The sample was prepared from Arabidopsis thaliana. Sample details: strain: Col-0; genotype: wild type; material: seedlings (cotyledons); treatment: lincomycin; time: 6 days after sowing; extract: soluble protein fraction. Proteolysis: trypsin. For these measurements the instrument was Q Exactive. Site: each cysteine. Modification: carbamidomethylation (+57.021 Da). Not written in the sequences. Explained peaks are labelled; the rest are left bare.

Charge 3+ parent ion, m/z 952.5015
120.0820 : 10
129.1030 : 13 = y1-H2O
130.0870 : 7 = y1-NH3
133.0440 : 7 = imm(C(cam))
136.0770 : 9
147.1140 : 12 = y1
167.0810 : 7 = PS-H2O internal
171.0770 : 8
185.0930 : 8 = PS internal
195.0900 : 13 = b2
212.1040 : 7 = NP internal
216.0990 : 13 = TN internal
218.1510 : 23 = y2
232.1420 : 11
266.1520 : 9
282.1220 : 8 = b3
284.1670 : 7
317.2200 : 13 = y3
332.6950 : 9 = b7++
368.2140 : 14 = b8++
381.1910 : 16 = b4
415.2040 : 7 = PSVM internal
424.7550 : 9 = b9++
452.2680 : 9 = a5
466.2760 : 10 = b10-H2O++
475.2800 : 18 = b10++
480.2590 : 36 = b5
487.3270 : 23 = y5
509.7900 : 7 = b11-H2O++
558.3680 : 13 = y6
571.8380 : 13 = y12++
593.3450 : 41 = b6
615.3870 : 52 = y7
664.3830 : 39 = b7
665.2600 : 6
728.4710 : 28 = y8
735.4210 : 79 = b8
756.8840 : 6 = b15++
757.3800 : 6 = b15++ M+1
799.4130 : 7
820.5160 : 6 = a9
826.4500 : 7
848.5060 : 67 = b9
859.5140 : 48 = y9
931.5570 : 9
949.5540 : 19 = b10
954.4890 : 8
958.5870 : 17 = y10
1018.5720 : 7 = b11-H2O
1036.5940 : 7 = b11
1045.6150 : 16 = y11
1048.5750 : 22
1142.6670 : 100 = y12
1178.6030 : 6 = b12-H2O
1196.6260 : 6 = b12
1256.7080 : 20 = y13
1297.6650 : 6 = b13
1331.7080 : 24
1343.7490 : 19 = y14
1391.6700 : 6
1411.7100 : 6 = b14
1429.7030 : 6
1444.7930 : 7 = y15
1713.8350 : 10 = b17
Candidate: HGSVVIAAITSCTNTSNPSVMLGAGLVAK, probability 0.99
PTMs: only the fixed ones; Molecular formula: C121H207N35O40S2; Theoretical neutral mass: 2854.4681 Da; Bonds covered: 26 of 28; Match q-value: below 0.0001; Order not fixed by the main ion series: H1-G2, G25-L26